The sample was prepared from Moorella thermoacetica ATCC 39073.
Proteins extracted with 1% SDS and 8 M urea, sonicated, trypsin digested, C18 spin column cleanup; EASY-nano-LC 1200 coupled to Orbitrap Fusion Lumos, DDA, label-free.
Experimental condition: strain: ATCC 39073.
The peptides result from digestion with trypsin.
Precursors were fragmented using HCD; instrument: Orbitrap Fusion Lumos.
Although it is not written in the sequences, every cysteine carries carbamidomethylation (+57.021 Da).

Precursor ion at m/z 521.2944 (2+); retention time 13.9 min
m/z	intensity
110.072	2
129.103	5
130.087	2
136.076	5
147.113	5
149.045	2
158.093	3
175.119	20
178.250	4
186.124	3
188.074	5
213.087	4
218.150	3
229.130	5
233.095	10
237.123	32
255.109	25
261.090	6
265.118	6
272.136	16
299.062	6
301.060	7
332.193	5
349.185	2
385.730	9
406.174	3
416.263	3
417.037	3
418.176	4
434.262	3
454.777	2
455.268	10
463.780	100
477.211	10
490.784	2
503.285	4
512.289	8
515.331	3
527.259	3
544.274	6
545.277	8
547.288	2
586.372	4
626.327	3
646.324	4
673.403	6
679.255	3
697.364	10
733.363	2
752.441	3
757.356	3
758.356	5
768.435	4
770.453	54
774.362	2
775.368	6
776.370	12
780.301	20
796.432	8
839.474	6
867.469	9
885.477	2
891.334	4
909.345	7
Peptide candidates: {"DRPSAVAVAR": "99%"}
Elemental formula: C43H76N16O14
Calculated monoisotopic mass: 1040.5727 Da
Explained intensity: 58%
Observed mass: 1040.574 Da
Residues the ladder does not order: none
Interpreted peaks: y1-NH3 = 158.093 | y1 = 175.119 | y2-NH3 = 229.130 | b2-NH3 = 255.109 | b2 = 272.136 | b7 2+ = 349.185 | y8 2+ = 385.730 | y4 = 416.263 | y9-H2O 2+ = 454.777 | y9-NH3 2+ = 455.268 | y9 2+ = 463.780 | p-H2O 2+ = 512.289 | y5 = 515.331 | b5 = 527.259 | y6 = 586.372 | b6 = 626.327 | y7 = 673.403 | b7 = 697.364 | y8-H2O = 752.441 | a8 = 768.435 | y8 = 770.453 | b8 = 796.432 | a9 = 839.474 | b9 = 867.469